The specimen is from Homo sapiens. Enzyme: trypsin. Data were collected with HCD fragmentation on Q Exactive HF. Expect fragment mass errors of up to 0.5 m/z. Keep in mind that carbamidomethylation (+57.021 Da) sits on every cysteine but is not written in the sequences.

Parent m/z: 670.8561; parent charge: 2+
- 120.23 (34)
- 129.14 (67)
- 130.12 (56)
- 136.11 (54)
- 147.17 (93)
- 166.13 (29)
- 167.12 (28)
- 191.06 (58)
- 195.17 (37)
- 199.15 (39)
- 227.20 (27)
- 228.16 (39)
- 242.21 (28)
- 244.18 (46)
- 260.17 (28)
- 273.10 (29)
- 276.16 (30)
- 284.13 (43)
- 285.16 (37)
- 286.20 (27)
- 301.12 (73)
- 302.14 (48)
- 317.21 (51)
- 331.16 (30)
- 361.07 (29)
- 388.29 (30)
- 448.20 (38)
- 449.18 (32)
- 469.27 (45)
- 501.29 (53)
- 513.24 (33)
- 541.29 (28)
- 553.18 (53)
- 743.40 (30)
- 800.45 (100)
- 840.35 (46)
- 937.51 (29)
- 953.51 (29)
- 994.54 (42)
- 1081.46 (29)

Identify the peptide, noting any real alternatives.
AFQGHGAGNLAGLK, probability 99%

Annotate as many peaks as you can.
y9 at 800.45 | y1 at 147.17 | y1-18 at 129.14 | a2 at 191.06 | y5 at 501.29 | y3 at 317.21 | b9 at 840.35 | y10^2+ at 469.27 | y11 at 994.54 | imm. F at 120.23 | a5 or b11^2+ at 513.24 | y8 at 743.40 | y4 at 388.29 | y10 at 937.51 | b12 at 1081.46 | b10 at 953.51 | y2-18 at 242.21 | y2 at 260.17 | b5 at 541.29

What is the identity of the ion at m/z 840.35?
The ion at m/z 840.35 is b9, corresponding to the first 9 residues (AFQGHGAGN), charge 1+.

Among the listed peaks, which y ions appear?
y1, y2, y3, y4, y5, y8, y9, y10 and y11.